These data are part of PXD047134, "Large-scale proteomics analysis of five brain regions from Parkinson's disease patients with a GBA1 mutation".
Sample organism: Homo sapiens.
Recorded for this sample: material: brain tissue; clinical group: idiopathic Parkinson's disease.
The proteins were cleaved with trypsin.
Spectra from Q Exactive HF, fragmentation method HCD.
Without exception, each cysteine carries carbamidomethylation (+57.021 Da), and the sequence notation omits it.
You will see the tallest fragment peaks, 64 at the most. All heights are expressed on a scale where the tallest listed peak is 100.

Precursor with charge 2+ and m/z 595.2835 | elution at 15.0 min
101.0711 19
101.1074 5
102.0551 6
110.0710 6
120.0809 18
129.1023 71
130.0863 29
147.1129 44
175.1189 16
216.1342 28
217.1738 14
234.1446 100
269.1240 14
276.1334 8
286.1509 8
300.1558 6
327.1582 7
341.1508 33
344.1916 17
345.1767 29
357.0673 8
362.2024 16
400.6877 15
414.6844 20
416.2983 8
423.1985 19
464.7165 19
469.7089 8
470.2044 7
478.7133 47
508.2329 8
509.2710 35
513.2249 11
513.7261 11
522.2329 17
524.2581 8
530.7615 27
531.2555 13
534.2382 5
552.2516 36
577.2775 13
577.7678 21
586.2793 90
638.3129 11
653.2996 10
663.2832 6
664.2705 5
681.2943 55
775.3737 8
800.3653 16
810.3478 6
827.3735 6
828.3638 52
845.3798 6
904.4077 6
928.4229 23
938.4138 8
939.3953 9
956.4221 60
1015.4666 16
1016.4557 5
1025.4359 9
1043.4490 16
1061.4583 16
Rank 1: EREHEFQSK, probability 0.99
Chemical formula: C50H76N16O18; Error: +0.1 ppm; Backbone bonds with an ion: 8 of 8; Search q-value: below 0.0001; From protein: V-type proton ATPase subunit G 2 (ATP6V1G2, O95670); Residues: 50-58; Stretches of unproven order: none
Matched peaks:
101.0711 19 Q immonium
101.1074 5 K immonium
102.0551 6 a1+
110.0710 6 H immonium
120.0809 18 F immonium
129.1023 71 y1-H2O+
130.0863 29 y1-NH3+
147.1129 44 y1+
175.1189 16 unassigned
216.1342 28 y2-H2O+
217.1738 14 unassigned
234.1446 100 y2+
269.1240 14 b2-NH3+
276.1334 8 int(FQ)
286.1509 8 b2+
300.1558 6 unassigned
327.1582 7 unassigned
341.1508 33 b5++
344.1916 17 y3-H2O+
345.1767 29 y3-NH3+
357.0673 8 unassigned
362.2024 16 y3+
400.6877 15 unassigned
414.6844 20 b6++
416.2983 8 unassigned
423.1985 19 unassigned
464.7165 19 unassigned
469.7089 8 b7-H2O++
470.2044 7 b7-NH3++
478.7133 47 b7++
508.2329 8 unassigned
509.2710 35 y4+
513.2249 11 b8-H2O++
513.7261 11 b8-H2O++ isotope
522.2329 17 b8++
524.2581 8 a4+
530.7615 27 y8++
531.2555 13 unassigned
534.2382 5 b4-H2O+
552.2516 36 b4+
577.2775 13 unassigned
577.7678 21 unassigned
586.2793 90 p-H2O++
638.3129 11 y5+
653.2996 10 a5+
663.2832 6 b5-H2O+
664.2705 5 b5-NH3+
681.2943 55 b5+
775.3737 8 y6+
800.3653 16 a6+
810.3478 6 b6-H2O+
827.3735 6 unassigned
828.3638 52 b6+
845.3798 6 unassigned
904.4077 6 y7+
928.4229 23 a7+
938.4138 8 b7-H2O+
939.3953 9 b7-NH3+
956.4221 60 b7+
1015.4666 16 unassigned
1016.4557 5 unassigned
1025.4359 9 b8-H2O+
1043.4490 16 b8+
1061.4583 16 unassigned